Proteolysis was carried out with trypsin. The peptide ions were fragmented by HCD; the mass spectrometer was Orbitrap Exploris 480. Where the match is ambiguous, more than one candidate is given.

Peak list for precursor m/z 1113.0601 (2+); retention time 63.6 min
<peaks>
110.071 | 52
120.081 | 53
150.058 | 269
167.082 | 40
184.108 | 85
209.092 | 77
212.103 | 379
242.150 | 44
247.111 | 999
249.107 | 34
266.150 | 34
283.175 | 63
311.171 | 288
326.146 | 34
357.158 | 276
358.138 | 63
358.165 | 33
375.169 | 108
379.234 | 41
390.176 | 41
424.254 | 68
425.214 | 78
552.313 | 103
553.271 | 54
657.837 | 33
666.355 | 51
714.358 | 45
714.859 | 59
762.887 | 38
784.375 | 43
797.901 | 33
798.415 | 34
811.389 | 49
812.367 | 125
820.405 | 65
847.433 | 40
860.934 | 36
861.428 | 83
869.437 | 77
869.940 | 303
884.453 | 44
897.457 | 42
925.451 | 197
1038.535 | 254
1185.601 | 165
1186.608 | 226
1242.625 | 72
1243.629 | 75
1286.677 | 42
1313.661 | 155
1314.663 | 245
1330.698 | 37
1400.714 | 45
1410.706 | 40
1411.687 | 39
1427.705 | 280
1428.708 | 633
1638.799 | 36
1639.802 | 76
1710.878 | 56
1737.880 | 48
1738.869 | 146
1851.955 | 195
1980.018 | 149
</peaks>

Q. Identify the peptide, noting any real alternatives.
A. AQEQFAHLLFGANPNVIQPM
Reliability: 0.99
Other contenders: none

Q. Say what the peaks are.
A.
imm. H: 110.07
imm. F: 120.08
y1: 150.06
int. NP-CO: 184.11
int. NP: 212.10
int. IQ: 242.15
y2: 247.11
int. PNV: 311.17
int. NPN: 326.15
y3-H2O: 357.16
y3: 375.17
int. FGAN: 390.18
int. PNVI: 424.25
int. NPNV: 425.21
int. PNVIQ: 552.31
b13++: 714.36
b13++ iso1: 714.86
b14++: 762.89
a7: 784.38
y7: 798.42
b15-NH3++: 811.39
b7: 812.37
b16++: 869.44
a8: 897.46
b8: 925.45
b9: 1038.54
b10: 1185.60
b10 iso1: 1186.61
b11: 1242.63
b11 iso1: 1243.63
b12: 1313.66
b12 iso1: 1314.66
b13: 1427.71
b15: 1638.80
b16: 1737.88

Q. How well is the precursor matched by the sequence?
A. The deviation from the calculated m/z of 1113.0622 is -1.9 ppm.

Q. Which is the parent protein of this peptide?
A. Myrosinase-associated protein (HID58_020627, A0ABQ8CU55, Brassica napus), residues 341 to 360; the same sequence is also encoded elsewhere (other genes: 5).

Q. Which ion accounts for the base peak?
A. Ion y2 is the peak at m/z 247.111: the last 2 residues (PM), charge 1+.

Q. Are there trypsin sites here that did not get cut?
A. No missed sites.